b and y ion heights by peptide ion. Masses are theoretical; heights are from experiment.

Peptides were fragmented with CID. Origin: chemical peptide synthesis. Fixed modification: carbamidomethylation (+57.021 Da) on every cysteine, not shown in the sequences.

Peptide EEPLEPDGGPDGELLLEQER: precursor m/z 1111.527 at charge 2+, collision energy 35
'432.220' '4' (y_3)
'469.229' '1' (b_4)
'561.263' '7' (y_4)
'598.272' '10' (b_5)
'674.347' '10' (y_5)
'787.431' '5' (y_6)
'810.352' '2' (b_7)
'812.894' '46' (y_15^2)
'867.373' '2' (b_8)
'877.416' '7' (y_16^2)
'900.515' '5' (y_7)
'924.395' '2' (b_9)
'933.958' '1' (y_17^2)
'982.484' '100' (y_18^2)
'1029.557' '2' (y_8)
'1047.005' '4' (y_19^2)
'1086.579' '12' (y_9)
'1136.474' '4' (b_11)
'1298.659' '6' (y_11)
'1322.538' '2' (b_13)
'1355.680' '4' (y_12)
'1412.702' '11' (y_13)
'1435.622' '1' (b_14)
'1527.729' '2' (y_14)
'1548.706' '3' (b_15)
'1624.781' '52' (y_15)
'1661.791' '3' (b_16)
'1753.824' '3' (y_16)
'1790.833' '1' (b_17)

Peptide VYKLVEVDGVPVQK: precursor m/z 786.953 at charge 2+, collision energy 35
'263.139' '1' (b_2)
'275.171' '4' (y_2)
'374.240' '2' (y_3)
'391.234' '4' (b_3)
'471.293' '100' (y_4)
'504.318' '30' (b_4)
'551.811' '1' (b_10^2)
'570.361' '4' (y_5)
'603.386' '26' (b_5)
'627.382' '41' (y_6)
'655.888' '31' (y_12^2)
'713.901' '3' (b_13^2)
'732.429' '17' (b_6)
'737.419' '7' (y_13^2)
'742.409' '36' (y_7)
'831.497' '21' (b_7)
'841.478' '34' (y_8)
'946.524' '29' (b_8)
'970.520' '60' (y_9)
'1003.546' '6' (b_9)
'1069.589' '60' (y_10)
'1102.614' '91' (b_10)
'1182.673' '37' (y_11)
'1199.667' '1' (b_11)
'1298.735' '7' (b_12)
'1310.768' '4' (y_12)
'1426.794' '5' (b_13)

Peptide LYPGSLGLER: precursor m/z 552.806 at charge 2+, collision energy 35
'277.155' '8' (b_2)
'414.732' '100' (y_8^2)
'474.267' '1' (y_4)
'828.457' '28' (y_8)

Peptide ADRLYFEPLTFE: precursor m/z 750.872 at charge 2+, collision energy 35
'295.129' '20' (y_2)
'343.172' '2' (b_3)
'396.177' '9' (y_3)
'456.257' '3' (b_4)
'509.261' '1' (y_4)
'553.287' '2' (b_9^2)
'603.811' '12' (b_10^2)
'606.313' '87' (y_5)
'619.320' '16' (b_5)
'657.840' '1' (y_10^2)
'677.346' '68' (b_11^2)
'735.356' '12' (y_6)
'766.388' '27' (b_6)
'882.424' '9' (y_7)
'895.431' '100' (b_7)
'992.484' '2' (b_8)
'1045.488' '4' (y_8)
'1105.568' '36' (b_9)
'1158.572' '2' (y_9)
'1206.615' '47' (b_10)
'1353.684' '3' (b_11)

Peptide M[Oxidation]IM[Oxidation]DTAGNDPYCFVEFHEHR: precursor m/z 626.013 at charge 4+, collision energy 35
'289.643' '1' (y_4^2)
'312.178' '3' (y_2)
'363.178' '1' (y_5^2)
'367.514' '1' (y_8^3)
'408.162' '2' (b_3)
'420.857' '2' (y_9^3)
'427.699' '1' (y_6^2)
'441.220' '2' (y_3)
'475.212' '3' (y_10^3)
'477.233' '5' (y_7^2)
'507.563' '60' (y_11^3)
'523.189' '6' (b_4)
'545.905' '13' (y_12^3)
'550.767' '5' (y_8^2)
'578.279' '2' (y_4)
'583.919' '14' (y_13^3)
'602.927' '21' (y_14^3)
'630.783' '1' (y_9^2)
'660.288' '1' (y_16^3)
'695.274' '11' (b_6)
'698.630' '2' (y_17^3)
'712.314' '12' (y_10^2)
'725.348' '2' (y_5)
'747.642' '3' (y_18^3)
'752.295' '7' (b_7)
'760.841' '100' (y_11^2)
'776.312' '2' (b_19^3)
'785.337' '2' (y_19^3)
'818.354' '22' (y_12^2)
'854.390' '3' (y_6)
'866.338' '3' (b_8)
'875.376' '9' (y_13^2)
'903.886' '15' (y_14^2)
'939.405' '3' (y_15^2)
'981.365' '9' (b_9)

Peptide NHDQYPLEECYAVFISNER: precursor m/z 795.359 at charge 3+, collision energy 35
'304.162' '6' (y_2)
'383.198' '2' (y_6^2)
'418.204' '46' (y_3)
'432.732' '2' (y_7^2)
'468.251' '2' (y_8^2)
'495.195' '1' (b_4)
'499.222' '2' (b_8^2)
'505.237' '79' (y_4)
'549.783' '3' (y_9^2)
'563.744' '5' (b_9^2)
'618.321' '44' (y_5)
'629.798' '5' (y_10^2)
'643.759' '6' (b_10^2)
'658.258' '9' (b_5)
'694.319' '4' (y_11^2)
'725.291' '16' (b_11^2)
'755.311' '3' (b_6)
'758.840' '4' (y_12^2)
'760.809' '62' (b_12^2)
'765.389' '78' (y_6)
'810.343' '52' (b_13^2)
'815.383' '2' (y_13^2)
'863.909' '5' (y_14^2)
'864.457' '31' (y_7)
'868.395' '4' (b_7)
'883.878' '73' (b_14^2)
'935.495' '18' (y_8)
'940.420' '100' (b_15^2)
'983.936' '96' (b_16^2)
'997.437' '7' (b_8)
'1009.470' '1' (y_16^2)
'1040.957' '12' (b_17^2)
'1066.983' '1' (y_17^2)
'1098.558' '5' (y_9)
'1105.478' '9' (b_18^2)
'1126.480' '3' (b_9)
'1258.589' '2' (y_10)
'1286.511' '2' (b_10)
'1387.631' '1' (y_11)
'1449.574' '1' (b_11)